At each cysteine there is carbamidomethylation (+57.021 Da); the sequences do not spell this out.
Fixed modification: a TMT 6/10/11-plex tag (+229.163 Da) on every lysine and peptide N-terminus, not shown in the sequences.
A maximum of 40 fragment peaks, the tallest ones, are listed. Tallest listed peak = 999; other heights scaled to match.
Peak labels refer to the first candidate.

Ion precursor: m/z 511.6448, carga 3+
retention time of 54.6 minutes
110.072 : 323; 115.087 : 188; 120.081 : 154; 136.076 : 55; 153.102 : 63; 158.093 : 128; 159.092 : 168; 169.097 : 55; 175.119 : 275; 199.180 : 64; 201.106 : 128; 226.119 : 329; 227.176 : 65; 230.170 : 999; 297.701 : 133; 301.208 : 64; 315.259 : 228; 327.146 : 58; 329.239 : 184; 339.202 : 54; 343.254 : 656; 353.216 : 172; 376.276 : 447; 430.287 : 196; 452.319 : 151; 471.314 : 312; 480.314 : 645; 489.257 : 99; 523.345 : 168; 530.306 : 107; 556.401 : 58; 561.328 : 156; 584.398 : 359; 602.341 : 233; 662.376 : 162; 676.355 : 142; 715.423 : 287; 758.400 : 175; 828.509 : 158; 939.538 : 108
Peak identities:
m/z 175.119: y1 +R
m/z 489.257: y4 +AGW
m/z 602.341: y5 +I
m/z 715.423: y6 +I
m/z 828.509: y7 +I
m/z 343.254: b1 +I
m/z 480.314: b2 +H
m/z 353.216: b4^2 +PQ
m/z 158.093: y1-17
m/z 939.538: y8-17
m/z 315.259: a1
m/z 452.319: a2
m/z 199.180: internal-II-28
m/z 226.119: internal-PQ
m/z 227.176: internal-II
m/z 339.202: internal-PQI
m/z 110.072: immonium H
m/z 159.092: immonium W
m/z 230.170: cleaved tag
Sequence: IHPQIIIAGWR, probability 99%
Modifications: only the fixed ones
Chemical formula: C70[13C]4H118N19[15N]O15
Calculated monoisotopic mass: 1531.9190 Da
Backbone bonds with an ion: 7 of 10
Organism: Danio rerio
Precursor neutral mass: 1531.913 Da
Order not fixed by the main ion series: P3-Q4, A8-W10

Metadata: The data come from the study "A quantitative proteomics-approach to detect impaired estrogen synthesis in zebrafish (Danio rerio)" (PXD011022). The sample was sourced from Danio rerio. Sample details: material: testis; time: 21 days exposure. The proteins underwent trypsin digestion. The data come from Q Exactive.